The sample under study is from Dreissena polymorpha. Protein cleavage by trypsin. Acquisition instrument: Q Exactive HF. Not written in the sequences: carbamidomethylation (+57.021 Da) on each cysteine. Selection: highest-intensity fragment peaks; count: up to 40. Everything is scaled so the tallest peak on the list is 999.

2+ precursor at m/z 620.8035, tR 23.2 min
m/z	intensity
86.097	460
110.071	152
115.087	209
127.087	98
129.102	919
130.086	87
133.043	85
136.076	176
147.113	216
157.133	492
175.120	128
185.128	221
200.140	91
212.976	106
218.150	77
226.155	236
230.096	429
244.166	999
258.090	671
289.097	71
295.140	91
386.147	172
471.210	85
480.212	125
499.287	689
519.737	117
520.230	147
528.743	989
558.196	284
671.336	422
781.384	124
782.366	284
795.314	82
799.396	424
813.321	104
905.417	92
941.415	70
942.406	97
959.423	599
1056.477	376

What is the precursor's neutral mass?
The expression (m/z − 1.00728) × 2 evaluates to 1239.592 Da.

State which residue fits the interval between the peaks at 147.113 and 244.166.
It works out to 97.053, which fits proline (P) (residue mass 97.053).

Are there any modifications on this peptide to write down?
No reportable modification.

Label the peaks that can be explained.
- 147.113: y1
- 244.166: y2
- 499.287: y5
- 671.336: y7
- 799.396: y8
- 959.423: y9
- 480.212: y9++
- 1056.477: y10
- 528.743: y10++
- 185.128: b2
- 129.102: y1-H2O
- 130.086: y1-NH3
- 226.155: y2-H2O
- 781.384: y8-H2O
- 782.366: y8-NH3
- 941.415: y9-H2O
- 942.406: y9-NH3
- 471.210: y9-H2O++
- 519.737: y10-H2O++
- 520.230: y10-NH3++
- 157.133: a2
- 230.096: int. PC-CO
- 258.090: int. PC
- 289.097: int. CQ
- 386.147: int. PCQ
- 558.196: int. PCQGD
- 86.097: imm(L/I)
- 133.043: imm(C(cam))

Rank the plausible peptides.
#1 LAPCQGDGPTPK	confident

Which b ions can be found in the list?
b2.

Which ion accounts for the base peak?
m/z 244.166 is y2: the last 2 residues (PK), charge 1+.

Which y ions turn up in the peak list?
y1, y2, y5, y7, y8, y9 and y10.